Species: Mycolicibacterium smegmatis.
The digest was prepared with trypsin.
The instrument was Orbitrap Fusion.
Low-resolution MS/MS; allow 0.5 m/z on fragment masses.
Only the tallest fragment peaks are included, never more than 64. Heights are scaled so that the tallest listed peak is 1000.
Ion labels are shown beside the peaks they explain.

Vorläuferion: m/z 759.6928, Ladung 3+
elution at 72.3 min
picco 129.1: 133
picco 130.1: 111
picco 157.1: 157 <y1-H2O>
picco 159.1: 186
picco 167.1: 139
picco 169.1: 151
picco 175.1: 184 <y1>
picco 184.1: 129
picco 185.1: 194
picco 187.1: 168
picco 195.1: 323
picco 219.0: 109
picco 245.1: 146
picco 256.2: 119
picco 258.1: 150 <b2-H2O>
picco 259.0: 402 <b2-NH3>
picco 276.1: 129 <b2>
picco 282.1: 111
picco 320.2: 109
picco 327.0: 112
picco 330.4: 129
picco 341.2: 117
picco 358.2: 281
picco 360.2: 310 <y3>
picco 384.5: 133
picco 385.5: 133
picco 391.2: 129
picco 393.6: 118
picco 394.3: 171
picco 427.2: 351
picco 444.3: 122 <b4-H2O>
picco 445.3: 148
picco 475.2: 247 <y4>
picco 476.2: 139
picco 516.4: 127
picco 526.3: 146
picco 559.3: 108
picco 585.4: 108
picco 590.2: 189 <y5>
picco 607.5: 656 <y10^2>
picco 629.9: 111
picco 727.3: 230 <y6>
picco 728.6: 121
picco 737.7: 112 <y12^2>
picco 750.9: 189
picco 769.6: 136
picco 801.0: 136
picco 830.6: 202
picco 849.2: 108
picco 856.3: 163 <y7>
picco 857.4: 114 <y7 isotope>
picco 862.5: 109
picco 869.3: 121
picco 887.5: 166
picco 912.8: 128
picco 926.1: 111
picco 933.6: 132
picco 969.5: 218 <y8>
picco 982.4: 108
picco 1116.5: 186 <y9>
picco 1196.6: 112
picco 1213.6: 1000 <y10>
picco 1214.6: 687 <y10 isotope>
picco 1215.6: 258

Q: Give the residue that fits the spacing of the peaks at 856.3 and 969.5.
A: The separation is 113.2, consistent with leucine or isoleucine (L/I) at residue mass 113.1.

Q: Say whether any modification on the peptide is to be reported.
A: Yes, the following: oxidation on M2 and oxidation on M9.

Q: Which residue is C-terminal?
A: Arginine, symbol R.

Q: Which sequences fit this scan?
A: QM(ox)VSVATAM(ox)IPFLEHDDANR
Confidence: almost certain

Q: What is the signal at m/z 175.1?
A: Ion y1 is the peak at m/z 175.1: the last residue (R), charge 1+.

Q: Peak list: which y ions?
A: y1, y3, y4, y5, y6, y7, y8, y9, y10 and y12.